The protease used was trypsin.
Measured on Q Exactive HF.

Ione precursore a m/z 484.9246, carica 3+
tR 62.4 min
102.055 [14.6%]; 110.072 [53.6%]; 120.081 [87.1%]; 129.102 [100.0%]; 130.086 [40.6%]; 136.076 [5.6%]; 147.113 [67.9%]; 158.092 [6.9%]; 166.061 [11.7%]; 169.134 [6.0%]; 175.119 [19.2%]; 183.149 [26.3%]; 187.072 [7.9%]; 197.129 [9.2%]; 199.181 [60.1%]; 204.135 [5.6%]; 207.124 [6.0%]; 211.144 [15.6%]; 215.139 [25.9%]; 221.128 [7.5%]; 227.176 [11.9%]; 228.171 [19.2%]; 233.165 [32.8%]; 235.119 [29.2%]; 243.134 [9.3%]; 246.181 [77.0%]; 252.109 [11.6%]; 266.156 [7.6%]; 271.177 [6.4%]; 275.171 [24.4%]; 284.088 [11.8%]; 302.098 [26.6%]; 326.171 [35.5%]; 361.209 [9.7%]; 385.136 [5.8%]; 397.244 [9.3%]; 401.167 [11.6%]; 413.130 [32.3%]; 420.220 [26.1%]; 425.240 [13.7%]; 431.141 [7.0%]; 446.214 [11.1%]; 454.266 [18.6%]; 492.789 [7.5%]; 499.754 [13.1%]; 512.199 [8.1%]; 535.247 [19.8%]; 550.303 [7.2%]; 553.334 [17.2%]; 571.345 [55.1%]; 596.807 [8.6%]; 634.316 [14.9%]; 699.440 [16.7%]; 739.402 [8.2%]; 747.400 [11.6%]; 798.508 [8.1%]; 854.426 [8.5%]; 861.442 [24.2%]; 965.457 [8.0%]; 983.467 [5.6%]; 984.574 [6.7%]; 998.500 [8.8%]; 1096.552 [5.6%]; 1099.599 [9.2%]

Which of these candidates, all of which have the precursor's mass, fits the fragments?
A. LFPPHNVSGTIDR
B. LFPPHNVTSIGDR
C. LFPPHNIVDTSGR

Candidate C, LFPPHNIVDTSGR.

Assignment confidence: 99%
Annotated peaks: {"immonium H": 110.07, "immonium F": 120.08, "y1-NH3": 158.09, "y1": 175.12, "a2": 233.17, "y4": 420.22, "internal-PPHN": 446.21, "y9++": 499.75, "y5": 535.25, "y11++": 596.81, "y6": 634.32, "y7": 747.40, "y8": 861.44, "y9": 998.50}